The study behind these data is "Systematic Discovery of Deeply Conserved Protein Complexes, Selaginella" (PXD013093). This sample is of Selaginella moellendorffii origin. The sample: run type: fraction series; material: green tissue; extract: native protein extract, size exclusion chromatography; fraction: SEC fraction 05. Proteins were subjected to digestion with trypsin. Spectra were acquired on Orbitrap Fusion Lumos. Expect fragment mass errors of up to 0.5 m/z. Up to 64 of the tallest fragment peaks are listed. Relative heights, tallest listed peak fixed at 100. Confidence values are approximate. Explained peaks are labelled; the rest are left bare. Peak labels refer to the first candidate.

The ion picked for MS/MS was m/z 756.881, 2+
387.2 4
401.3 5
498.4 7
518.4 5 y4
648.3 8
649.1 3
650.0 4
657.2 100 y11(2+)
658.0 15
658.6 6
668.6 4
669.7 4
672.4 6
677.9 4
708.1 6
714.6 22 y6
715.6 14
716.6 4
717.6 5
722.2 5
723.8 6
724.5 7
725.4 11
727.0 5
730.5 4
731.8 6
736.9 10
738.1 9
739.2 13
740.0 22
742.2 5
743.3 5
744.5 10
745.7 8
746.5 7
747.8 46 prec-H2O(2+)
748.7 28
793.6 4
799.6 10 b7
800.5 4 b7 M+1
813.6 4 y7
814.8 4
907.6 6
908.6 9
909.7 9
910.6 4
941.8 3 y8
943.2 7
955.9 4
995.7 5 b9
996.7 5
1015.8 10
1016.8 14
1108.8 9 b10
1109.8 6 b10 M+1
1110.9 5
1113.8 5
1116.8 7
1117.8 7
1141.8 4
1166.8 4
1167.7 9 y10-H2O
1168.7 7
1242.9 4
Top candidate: AQQEDQVPVIEEK (confidence 0.98)
PTMs: none
Molecular formula: C64H105N17O25
Monoisotopic mass: 1511.7468 Da
Share of listed intensity explained: 37%
Cleavages seen: 6 of 12
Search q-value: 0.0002
Observed mass: 1511.747 Da
Order not shown by the fragments: A1-Q2, Q3-D5, P8-V9, E11-K13